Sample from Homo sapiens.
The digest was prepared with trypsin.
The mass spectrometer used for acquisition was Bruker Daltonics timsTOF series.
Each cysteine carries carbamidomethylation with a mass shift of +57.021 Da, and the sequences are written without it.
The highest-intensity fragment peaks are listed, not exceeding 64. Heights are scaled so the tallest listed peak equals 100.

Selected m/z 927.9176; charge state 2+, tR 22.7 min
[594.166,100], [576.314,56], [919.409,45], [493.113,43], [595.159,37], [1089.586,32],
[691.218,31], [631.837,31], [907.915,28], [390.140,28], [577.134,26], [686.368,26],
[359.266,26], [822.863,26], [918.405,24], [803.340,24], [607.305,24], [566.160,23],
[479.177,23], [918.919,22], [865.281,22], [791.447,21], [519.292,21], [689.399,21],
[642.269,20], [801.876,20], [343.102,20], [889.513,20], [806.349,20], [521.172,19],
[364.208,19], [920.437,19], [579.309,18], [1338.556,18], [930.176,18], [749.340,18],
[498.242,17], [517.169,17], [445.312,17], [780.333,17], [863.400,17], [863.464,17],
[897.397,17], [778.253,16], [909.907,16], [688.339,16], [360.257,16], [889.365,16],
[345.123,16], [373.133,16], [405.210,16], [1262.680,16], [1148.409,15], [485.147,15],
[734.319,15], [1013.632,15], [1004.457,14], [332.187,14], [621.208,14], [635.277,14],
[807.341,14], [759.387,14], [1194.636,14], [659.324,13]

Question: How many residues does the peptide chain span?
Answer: The peptide is 17 residues long.

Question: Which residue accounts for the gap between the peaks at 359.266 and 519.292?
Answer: A gap of 160.026 fits cysteine (C) with carbamidomethylation, residue mass 160.031.

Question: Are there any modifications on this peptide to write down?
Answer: Nope.

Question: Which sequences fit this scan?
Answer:
* CCGDTPSSTVTLGCLVK (0.99)

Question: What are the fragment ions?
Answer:
359.27,y3
519.29,y4
576.31,y5
689.40,y6
889.51,y8
493.11,b4
594.17,b5
691.22,b6
778.25,b7
865.28,b8
759.39,y15-17^2
918.92,prec-18^2
919.41,prec-17^2

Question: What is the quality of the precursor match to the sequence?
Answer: That is an error of -6.2 ppm, since the calculated m/z is 927.9234.

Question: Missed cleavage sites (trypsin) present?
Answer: None were missed.